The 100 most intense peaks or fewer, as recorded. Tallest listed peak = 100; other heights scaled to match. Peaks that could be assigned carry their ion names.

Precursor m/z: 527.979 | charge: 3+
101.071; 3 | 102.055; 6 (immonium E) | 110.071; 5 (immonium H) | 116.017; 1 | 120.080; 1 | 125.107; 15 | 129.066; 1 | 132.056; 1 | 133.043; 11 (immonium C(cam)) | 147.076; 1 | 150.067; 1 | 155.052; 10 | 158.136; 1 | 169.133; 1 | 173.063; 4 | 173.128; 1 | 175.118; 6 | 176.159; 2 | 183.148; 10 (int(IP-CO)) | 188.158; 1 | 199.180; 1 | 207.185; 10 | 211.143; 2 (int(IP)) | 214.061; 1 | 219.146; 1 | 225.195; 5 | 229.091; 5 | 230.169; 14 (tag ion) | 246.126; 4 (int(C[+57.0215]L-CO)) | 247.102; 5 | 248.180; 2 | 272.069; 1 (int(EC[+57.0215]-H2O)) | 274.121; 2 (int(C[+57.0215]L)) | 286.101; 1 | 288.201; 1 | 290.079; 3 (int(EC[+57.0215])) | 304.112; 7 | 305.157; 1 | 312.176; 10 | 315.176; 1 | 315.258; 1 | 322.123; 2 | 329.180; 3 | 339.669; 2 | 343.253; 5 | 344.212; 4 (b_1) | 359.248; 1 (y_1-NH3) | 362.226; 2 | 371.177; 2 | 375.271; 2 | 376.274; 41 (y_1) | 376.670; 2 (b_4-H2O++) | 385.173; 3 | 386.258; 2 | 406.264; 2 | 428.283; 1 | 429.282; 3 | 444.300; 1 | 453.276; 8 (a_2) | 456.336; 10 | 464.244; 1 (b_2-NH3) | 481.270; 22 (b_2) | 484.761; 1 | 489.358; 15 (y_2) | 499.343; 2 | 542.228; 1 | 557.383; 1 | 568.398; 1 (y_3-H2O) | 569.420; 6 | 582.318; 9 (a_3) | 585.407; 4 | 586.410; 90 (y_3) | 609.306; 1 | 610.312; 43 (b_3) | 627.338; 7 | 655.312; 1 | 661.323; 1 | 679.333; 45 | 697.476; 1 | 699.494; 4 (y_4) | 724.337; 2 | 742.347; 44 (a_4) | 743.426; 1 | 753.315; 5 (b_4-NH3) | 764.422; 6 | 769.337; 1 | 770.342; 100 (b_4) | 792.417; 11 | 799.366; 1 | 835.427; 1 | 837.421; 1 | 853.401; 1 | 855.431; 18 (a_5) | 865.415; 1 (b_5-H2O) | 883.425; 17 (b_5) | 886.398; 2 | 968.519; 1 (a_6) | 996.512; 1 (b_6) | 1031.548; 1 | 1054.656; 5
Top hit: [+229.1629]-NHEC[+57.0215]LIPIK[+229.1629], confident, 99%
PTMs: a TMT 6/10/11-plex tag on the N-terminus, carbamidomethylation on C4 and a TMT 6/10/11-plex tag on K9 | Calculated monoisotopic mass: 1580.9114 Da | Backbone bonds with an ion: 8 of 8 | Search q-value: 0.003 | Protein match: WAP domain-containing protein (NEMVEDRAFT_v1g113727, A7SCV5) | Protein's organism: Nematostella vectensis | Observed mass: 1580.915 Da | Termini: one end was not made by the enzyme | Order taken from the database: none

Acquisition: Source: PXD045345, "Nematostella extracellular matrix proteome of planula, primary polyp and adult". Taxon: Nematostella vectensis. Conditions of this sample: material: decellularized mesoglea (extracellular matrix). Protease used: trypsin. Spectrometer: Q Exactive.